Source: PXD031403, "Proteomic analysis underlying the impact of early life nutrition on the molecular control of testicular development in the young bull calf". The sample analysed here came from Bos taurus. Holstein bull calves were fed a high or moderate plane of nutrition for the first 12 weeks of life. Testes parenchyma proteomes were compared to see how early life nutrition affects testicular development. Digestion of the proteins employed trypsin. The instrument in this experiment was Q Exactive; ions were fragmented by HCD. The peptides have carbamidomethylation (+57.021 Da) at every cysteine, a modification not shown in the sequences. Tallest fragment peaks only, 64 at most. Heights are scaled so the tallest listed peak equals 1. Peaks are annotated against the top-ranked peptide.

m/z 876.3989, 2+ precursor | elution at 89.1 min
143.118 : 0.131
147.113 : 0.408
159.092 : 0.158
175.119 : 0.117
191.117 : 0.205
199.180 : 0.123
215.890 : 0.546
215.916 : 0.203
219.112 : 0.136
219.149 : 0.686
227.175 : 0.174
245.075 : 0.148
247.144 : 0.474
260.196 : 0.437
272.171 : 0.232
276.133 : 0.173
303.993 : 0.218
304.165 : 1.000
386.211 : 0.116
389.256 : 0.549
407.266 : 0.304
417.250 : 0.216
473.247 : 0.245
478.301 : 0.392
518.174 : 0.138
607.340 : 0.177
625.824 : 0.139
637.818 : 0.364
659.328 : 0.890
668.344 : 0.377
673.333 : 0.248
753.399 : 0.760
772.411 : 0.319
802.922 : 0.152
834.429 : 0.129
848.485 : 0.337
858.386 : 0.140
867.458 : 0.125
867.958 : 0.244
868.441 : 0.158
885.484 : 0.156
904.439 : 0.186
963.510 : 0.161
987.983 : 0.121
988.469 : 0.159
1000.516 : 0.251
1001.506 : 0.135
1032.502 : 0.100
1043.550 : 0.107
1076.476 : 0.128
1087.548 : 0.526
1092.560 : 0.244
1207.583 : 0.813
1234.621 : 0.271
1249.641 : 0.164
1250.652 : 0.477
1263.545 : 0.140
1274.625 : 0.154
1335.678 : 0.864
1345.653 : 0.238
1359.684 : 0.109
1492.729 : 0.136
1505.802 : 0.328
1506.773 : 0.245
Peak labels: 175.119: y1+ +R, 272.171: y2+ +P, 386.211: y3+ +N, 473.247: y4+ +S, 659.328: y5+ +W, 772.411: y6+ +I, 885.484: y7+ +L, 1000.516: y8+ +D, 1087.548: y9+ +S, 1234.621: y10+ +F, 1335.678: y11+ +T, 668.344: y11++, 518.174: b5+, 159.092: Imm-W
Peptide: GDEDTFSDLIWSNPR [99%]
Theoretical neutral mass: 1750.7798 Da
Precursor mass error: +1.9 ppm
Share of listed intensity explained: 25%
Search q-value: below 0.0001
Source protein: Ankyrin repeat and LEM domain-containing protein 2 (ANKLE2, E1BFD1)
Species: Bos taurus